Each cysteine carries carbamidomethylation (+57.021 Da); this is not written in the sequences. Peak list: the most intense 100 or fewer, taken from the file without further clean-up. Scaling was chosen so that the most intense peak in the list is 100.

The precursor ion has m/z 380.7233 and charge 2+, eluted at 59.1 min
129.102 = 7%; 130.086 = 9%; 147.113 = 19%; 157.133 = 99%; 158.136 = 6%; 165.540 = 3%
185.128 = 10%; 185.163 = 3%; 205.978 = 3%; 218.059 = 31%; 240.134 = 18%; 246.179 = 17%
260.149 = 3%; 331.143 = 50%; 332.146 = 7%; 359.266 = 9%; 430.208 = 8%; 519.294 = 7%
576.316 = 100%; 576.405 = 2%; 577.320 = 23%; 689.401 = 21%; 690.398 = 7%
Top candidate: ALGCLVK
Assignment confidence: 99%
Other contenders: none close
Mass error: +1.0 ppm | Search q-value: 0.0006 | Neutral mass: 759.432 Da | Termini: one end was not made by the enzyme
Labelled peaks: 129.102 -> y1-H2O, 130.086 -> y1-NH3, 147.113 -> y1, 157.133 -> a2, 158.136 -> a2 iso1, 185.128 -> b2, 218.059 -> int GC, 246.179 -> y2, 260.149 -> y4^2, 331.143 -> int LGC, 332.146 -> int LGC iso1, 359.266 -> y3, 430.208 -> int GCLV, 519.294 -> y4, 576.316 -> y5, 577.320 -> y5 iso1, 689.401 -> y6, 690.398 -> y6 iso1

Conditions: In terms of species, the sample is from Homo sapiens. Peptides were produced with trypsin as the protease. The peptide ions were fragmented by HCD; the mass spectrometer was LTQ Orbitrap Elite.